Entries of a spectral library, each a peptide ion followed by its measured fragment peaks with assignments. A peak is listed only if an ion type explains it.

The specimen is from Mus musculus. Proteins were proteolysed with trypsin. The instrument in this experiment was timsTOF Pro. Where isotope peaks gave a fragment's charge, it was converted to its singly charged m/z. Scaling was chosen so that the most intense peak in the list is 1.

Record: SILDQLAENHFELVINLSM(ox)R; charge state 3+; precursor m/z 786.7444
357.175[0.16] "internal LDQ"
522.267[0.30] "y4"
636.312[0.19] "y5"
670.374[0.09] "b6"
744.881[0.09] "y12++"
848.463[0.26] "y7"
901.463[0.23] "y15++"
1510.750[0.11] "b13"
1617.803[0.29] "y13"
1688.843[0.51] "y14"
1912.958[0.23] "y16-NH3"
1929.983[0.33] "y16"
1981.014[0.19] "y17-CH4SO"
2026.980[0.11] "y17-H2O"
2045.009[0.85] "y17"
2094.096[0.23] "y18-CH4SO"
2141.071[0.18] "y18-NH3"
2158.092[1.00] "y18"
Confidence in the match: 0.99

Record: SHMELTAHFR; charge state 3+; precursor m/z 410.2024
322.183[0.39] "y2"
356.137[0.48] "b3"
374.173[0.11] "internal MEL"
459.244[0.46] "y3"
485.176[0.69] "b4"
513.251[0.08] "y4-NH3"
530.283[1.00] "y4"
580.250[0.06] "b5-H2O"
598.264[0.23] "b5"
613.317[0.07] "y5-H2O"
631.330[0.77] "y5"
681.301[0.05] "b6-H2O"
744.417[0.52] "y6"
855.450[0.16] "y7-H2O"
873.456[0.16] "y7"
Confidence in the match: 0.98

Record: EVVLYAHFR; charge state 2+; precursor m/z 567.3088
201.122[0.08] "a2"
209.103[0.01] "internal AH"
211.106[0.01] "b2-H2O"
229.118[0.05] "b2"
285.135[0.01] "internal HF"
310.173[0.05] "b3-H2O"
322.185[0.06] "y2"
328.185[0.07] "b3"
347.176[0.02] "y5++"
372.165[0.01] "internal YAH"
423.263[0.03] "b4-H2O"
441.268[0.01] "b4"
442.220[0.04] "y3-NH3"
459.244[0.12] "y3"
513.251[0.03] "y4-NH3"
519.236[0.01] "internal YAHF"
530.282[0.40] "y4"
676.319[0.10] "y5-NH3"
693.345[1.00] "y5"
789.403[0.04] "y6-NH3"
806.429[0.91] "y6"
905.497[0.55] "y7"
1004.572[0.02] "y8"
1133.604[0.03] "parent"
Confidence in the match: 0.99

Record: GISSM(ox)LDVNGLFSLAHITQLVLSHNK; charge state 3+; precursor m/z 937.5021
327.164[0.10] "b4-H2O"
398.211[0.05] "y3"
464.217[0.04] "a5"
474.200[0.11] "b5-H2O"
492.211[0.13] "b5"
577.301[0.07] "a6"
587.284[0.05] "b6-H2O"
598.326[0.11] "y5"
605.295[0.10] "b6"
697.396[0.06] "y6"
720.320[0.07] "b7"
780.943[0.11] "y14++"
791.391[0.04] "a8"
810.488[0.07] "y7"
819.386[0.06] "b8"
931.014[0.03] "y17-NH3++"
1039.585[0.07] "y9"
1289.725[0.14] "y11"
1707.948[0.17] "y15"
1821.031[0.06] "y16"
1878.058[0.32] "y17"
1975.069[0.08] "y18-NH3"
1992.098[0.76] "y18"
2091.169[0.36] "y19"
2189.178[0.13] "y20-NH3"
2206.192[0.88] "y20"
2302.254[0.06] "y21-NH3"
2319.275[0.61] "y21"
2466.312[0.34] "y22"
2622.371[0.14] "y24-H2O"
2640.380[0.42] "y24"
2810.481[1.00] "parent"
Confidence in the match: 0.99